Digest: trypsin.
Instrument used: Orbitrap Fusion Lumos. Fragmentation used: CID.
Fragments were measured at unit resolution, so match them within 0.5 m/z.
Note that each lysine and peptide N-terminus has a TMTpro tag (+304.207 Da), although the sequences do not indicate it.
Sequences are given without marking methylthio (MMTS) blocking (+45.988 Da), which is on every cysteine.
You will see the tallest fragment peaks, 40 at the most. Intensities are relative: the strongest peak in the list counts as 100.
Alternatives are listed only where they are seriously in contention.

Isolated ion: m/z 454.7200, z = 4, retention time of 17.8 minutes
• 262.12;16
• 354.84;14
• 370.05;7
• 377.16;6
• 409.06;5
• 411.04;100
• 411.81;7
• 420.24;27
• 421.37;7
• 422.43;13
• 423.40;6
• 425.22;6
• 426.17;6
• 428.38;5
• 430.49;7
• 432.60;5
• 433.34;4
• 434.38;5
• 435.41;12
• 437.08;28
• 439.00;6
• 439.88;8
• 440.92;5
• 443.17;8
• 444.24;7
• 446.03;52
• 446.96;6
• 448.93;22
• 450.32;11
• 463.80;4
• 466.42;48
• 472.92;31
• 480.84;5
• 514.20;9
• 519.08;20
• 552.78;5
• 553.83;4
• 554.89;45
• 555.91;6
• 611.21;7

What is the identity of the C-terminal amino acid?
Arginine, written R.

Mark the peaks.
262.12 y2, 377.16 y3, 514.20 y4, 611.21 y5, 354.84 y6^2, 466.42 y12^3, 420.24 b1, 519.08 b11^3, 450.32 prec-H2O^4, 421.37 b1 isotope

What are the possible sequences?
{"DSSDRENPPHDSR": 0.99}

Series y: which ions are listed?
y2, y3, y4, y5, y6 and y12.